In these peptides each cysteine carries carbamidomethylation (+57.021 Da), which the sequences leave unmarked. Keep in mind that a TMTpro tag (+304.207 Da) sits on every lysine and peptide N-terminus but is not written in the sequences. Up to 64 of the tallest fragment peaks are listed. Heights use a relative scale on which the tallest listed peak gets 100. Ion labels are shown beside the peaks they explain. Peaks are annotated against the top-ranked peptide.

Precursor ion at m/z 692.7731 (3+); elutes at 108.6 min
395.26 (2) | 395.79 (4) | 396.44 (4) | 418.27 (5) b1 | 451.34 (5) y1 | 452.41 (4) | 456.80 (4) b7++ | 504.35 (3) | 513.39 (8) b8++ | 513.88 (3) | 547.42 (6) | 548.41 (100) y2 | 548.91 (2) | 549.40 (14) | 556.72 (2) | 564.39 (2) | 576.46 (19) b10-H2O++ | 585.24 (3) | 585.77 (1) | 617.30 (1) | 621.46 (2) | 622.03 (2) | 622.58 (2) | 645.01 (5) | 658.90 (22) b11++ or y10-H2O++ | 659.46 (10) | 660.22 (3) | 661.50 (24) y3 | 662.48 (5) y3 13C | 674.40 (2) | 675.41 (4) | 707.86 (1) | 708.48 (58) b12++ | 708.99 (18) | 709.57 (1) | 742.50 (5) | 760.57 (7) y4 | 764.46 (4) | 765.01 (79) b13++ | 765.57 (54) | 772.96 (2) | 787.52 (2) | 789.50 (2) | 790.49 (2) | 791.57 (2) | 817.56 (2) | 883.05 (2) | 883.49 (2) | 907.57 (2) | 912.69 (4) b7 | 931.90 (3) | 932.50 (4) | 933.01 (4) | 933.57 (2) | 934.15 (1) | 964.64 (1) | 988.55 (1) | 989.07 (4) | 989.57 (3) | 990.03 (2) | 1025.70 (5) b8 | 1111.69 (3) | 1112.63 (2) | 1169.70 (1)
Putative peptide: LGPGIGLLSGFVLPK
Estimated confidence: secure
Runners-up: none in contention
Modified residues: only the fixed ones
Monoisotopic mass: 2075.3004 Da
Mass error: -1.4 ppm
Intensity explained: 61%
Bonds covered: 7 of 14
From protein: Citrate lyase beta chain (KY5_2438c, A0A291Q7F7)
Location: 118-132
Protein's organism: Streptomyces formicae
Measured neutral mass: 2075.297 Da
Order not shown by the fragments: G2-L7, S9-F11

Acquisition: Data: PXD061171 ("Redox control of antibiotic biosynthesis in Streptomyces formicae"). The sample under study is from Streptomyces formicae. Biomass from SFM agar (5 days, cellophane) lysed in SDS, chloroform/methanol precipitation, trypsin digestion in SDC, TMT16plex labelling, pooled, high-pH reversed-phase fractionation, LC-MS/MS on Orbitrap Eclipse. Digest: trypsin. Instrument and fragmentation method: Orbitrap Eclipse, CID. Expect fragment mass errors of up to 0.5 m/z.